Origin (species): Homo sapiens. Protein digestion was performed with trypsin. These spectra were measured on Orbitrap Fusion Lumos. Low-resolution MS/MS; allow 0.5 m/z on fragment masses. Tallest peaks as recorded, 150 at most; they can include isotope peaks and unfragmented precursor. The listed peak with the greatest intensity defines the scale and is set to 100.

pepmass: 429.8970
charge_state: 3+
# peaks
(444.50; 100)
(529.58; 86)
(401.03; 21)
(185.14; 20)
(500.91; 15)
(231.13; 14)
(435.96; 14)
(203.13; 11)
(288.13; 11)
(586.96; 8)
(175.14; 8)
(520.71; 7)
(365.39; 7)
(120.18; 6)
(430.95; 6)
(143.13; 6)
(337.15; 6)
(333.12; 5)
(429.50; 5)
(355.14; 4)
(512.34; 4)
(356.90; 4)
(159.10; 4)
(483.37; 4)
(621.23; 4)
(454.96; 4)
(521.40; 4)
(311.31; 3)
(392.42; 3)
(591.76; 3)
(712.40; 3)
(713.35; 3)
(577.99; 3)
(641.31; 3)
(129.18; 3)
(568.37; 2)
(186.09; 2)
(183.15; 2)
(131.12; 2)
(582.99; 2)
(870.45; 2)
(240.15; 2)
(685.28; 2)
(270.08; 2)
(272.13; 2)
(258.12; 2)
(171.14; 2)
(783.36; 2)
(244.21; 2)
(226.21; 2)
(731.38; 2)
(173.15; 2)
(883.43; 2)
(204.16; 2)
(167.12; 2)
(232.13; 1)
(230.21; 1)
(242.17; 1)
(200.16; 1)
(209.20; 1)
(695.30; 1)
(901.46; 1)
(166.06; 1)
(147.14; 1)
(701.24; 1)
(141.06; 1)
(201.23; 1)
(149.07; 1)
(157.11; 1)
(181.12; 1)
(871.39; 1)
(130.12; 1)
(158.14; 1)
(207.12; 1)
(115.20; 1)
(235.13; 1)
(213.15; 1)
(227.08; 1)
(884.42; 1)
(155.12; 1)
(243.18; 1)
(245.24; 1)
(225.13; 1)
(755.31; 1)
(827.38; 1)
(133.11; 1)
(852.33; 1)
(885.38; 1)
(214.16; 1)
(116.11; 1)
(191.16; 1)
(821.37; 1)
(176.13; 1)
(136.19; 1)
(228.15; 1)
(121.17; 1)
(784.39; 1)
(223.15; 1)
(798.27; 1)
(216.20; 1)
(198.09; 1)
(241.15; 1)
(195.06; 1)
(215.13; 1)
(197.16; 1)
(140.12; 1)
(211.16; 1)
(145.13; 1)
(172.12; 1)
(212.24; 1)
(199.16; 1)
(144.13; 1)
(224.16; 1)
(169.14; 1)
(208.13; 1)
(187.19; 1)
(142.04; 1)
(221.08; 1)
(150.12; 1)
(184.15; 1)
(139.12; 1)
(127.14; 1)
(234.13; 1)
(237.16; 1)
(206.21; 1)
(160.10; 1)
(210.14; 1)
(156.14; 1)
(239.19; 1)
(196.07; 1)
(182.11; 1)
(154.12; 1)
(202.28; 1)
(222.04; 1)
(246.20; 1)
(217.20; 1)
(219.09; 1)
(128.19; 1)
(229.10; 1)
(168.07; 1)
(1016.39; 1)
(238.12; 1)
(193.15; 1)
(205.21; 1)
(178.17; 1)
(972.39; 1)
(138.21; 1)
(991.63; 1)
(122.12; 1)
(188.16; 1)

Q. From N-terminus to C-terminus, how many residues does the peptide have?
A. Peptide length = 12 residues.

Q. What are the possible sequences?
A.
- DDGLSAAARKQR (prob. 99%)

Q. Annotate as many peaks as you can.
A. y8++ at 444.50; y10++ at 529.58; b4 or y7++ at 401.03; y9++ at 500.91; b2 at 231.13; a2 at 203.13; b3 at 288.13; y11++ at 586.96; y1 at 175.14; y6++ at 365.39; y6-NH3 at 712.40; y5-NH3 at 641.31; y8-NH3 at 870.45; y8-NH3 M+1 at 871.39

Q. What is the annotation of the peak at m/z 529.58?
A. The ion observed at m/z 529.58 is y10++. It represents the last 10 residues (GLSAAARKQR), charge 2+.

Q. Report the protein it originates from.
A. Small EDRK-rich factor 2 (SERF2, P84101), residues 28 to 39.